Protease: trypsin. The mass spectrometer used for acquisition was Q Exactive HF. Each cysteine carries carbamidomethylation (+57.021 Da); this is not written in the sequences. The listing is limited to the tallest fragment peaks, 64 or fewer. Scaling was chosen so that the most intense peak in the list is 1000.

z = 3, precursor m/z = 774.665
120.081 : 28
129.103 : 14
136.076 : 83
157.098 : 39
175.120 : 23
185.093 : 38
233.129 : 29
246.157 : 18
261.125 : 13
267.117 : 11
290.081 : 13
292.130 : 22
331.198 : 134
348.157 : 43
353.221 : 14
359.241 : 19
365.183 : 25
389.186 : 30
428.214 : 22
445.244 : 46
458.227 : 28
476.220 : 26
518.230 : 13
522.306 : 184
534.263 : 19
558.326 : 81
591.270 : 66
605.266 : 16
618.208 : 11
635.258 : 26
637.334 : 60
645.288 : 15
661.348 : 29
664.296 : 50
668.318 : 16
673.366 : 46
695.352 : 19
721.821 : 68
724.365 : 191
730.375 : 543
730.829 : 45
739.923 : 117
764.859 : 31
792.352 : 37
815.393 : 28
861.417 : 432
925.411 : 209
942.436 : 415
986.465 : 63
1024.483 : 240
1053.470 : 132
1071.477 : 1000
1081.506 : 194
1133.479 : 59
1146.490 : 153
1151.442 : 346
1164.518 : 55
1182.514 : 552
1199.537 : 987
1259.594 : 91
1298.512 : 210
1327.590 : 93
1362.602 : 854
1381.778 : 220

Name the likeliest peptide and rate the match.
FKEEEEEDDFYMGDLNPSK
Est. probability: 99%

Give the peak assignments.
[(120.081, "Imm-F"), (129.103, "y1-18"), (136.076, "Imm-Y"), (157.098, "y3-18^2+"), (331.198, "y3"), (428.214, "y4-17"), (445.244, "y4"), (534.263, "b4"), (558.326, "y5"), (645.288, "b5-18"), (730.375, "y7"), (792.352, "b6"), (861.417, "y8"), (1024.483, "y9"), (1151.442, "b9"), (1298.512, "b10")]

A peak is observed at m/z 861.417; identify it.
The signal at m/z 861.417 corresponds to y8, namely the last 8 residues (MGDLNPSK), charge 1+.

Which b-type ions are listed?
b4, b6, b9 and b10.